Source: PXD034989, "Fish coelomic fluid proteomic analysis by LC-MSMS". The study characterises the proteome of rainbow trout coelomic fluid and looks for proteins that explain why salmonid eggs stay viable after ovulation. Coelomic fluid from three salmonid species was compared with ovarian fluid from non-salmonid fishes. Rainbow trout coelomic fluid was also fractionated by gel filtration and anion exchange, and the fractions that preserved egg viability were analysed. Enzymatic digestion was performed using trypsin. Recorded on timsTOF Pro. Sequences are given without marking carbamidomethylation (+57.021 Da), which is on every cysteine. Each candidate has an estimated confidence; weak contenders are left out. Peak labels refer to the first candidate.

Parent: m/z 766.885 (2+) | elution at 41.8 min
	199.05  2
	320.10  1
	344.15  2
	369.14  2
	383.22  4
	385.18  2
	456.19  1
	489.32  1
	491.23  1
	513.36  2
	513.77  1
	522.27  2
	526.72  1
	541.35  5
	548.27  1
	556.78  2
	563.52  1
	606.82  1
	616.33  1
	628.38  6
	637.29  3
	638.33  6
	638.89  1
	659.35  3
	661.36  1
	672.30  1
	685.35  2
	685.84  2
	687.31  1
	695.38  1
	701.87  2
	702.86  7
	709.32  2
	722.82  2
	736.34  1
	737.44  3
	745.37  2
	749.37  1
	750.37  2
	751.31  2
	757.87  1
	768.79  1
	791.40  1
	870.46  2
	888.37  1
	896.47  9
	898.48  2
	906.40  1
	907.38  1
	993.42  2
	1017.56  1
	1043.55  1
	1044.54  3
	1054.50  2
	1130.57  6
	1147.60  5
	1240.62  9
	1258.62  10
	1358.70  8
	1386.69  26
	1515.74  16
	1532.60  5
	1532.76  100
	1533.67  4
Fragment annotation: internal SQQ at 344.15, b7²⁺ at 383.22, y3-H2O at 385.18, b9²⁺ at 522.27, b5 at 541.35, b10-H2O²⁺ at 556.78, b6 at 628.38, y5 at 637.29, b12-NH3²⁺ at 685.35, y6-NH3 at 751.31, precursor-H2O²⁺ at 757.87, y7-NH3 at 888.37, b8 at 896.47, b9 at 1043.55, b10 at 1130.57, b11-H2O at 1240.62, b11 at 1258.62, a12 at 1358.70, b12 at 1386.69, precursor at 1532.76
ID: RASLISHMFSQQQ - 0.99
Elemental formula: C65H105N21O20S; Theoretical neutral mass: 1531.7565 Da; Explained intensity: 66%; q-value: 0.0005; Observed mass: 1531.755 Da; Residues the ladder does not order: R1-I5